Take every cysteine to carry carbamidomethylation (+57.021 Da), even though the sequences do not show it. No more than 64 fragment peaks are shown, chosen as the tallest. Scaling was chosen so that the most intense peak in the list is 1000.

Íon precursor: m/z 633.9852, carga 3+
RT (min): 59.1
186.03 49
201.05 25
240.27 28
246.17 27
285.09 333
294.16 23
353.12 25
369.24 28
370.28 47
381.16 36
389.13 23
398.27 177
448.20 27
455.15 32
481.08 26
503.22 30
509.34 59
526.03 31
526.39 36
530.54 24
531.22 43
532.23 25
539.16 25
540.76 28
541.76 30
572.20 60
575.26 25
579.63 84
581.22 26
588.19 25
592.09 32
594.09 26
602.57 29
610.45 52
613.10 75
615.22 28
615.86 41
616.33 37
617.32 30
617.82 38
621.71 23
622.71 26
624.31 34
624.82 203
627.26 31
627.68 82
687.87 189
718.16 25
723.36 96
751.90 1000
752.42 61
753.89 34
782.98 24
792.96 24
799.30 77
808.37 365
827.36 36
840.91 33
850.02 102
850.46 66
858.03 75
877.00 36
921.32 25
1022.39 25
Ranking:
1. ANVLGATDPDSAAEGSIRR, probability 0.99
PTMs: none; Monoisotopic mass: 1898.9446 Da; Mass error: -5.7 ppm; Matched intensity: 55%; Bond coverage: 8 of 18; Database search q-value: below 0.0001; Protein: Uncharacterized protein (AB1Y20_005325, A0AB34J5M3); Residues: 102-120; Taxon: Prymnesium parvum; Order not shown by the fragments: A1-N2, P9-E14, G15-R19
Fragment assignments:
mz,ion
588.19,y5
579.63,y11++
687.87,y13++ +TD
723.36,y14++ +A
751.90,y15++ +G
808.37,y16++ +L
858.03,y17++ +V
186.03,b2 +AN
285.09,b3 +V
398.27,b4 +L
455.15,b5 +G
526.39,b6 +A
627.26,b7 +T

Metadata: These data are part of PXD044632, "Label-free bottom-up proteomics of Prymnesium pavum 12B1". The sample was taken from Prymnesium parvum. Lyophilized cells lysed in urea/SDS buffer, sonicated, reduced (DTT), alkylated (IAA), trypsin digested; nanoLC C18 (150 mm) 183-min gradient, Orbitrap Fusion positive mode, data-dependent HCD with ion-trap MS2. enzyme=trypsin. Mass spectrometer Orbitrap Fusion, fragmentation CID. The fragment scans are low resolution (about ±0.5 m/z).